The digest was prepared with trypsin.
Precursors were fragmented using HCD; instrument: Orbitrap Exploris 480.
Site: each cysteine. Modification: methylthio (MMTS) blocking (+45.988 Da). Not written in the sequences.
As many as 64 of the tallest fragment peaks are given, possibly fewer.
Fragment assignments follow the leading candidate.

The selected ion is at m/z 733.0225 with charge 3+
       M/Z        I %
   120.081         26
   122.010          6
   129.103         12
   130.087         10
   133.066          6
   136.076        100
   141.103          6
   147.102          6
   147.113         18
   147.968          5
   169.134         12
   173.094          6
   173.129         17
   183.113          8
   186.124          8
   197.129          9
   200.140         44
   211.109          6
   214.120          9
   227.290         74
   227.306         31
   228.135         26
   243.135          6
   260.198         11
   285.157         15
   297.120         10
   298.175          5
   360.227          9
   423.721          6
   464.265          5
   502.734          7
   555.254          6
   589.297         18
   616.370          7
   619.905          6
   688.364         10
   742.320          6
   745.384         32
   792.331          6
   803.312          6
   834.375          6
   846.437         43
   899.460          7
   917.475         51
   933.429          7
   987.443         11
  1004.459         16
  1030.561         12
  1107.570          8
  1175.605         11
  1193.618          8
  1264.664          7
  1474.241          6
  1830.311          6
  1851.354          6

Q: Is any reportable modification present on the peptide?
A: None.

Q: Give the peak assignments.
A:
147.113 → y1+ +K
360.227 → y3+ +NV
589.297 → y5+ +ND
688.364 → y6+ +V
745.384 → y7+ +G
846.437 → y8+ +T
423.721 → y8++
917.475 → y9+ +A
1030.561 → y10+ +L
1193.618 → y11+ +Y
1264.664 → y12+ +A
228.135 → b2+ +NL
285.157 → b3+ +G
933.429 → b9+
1004.459 → b10+ +A
129.103 → y1-H2O+
130.087 → y1-NH3+
899.460 → y9-H2O+
1175.605 → y11-H2O+
211.109 → b2-NH3+
803.312 → b8-NH3+
987.443 → b10-NH3+
200.140 → a2+
173.094 → internal AT
186.124 → internal VN-CO
214.120 → internal VN
136.076 → imm Y

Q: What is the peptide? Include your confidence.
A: NLGLSDACLAYLATGVNDNVK
P(correct): 99%

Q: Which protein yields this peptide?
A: Uncharacterized protein (At5g06590, A0A178UL20), residues 160 to 180; it is shared, with other genes numbering 2.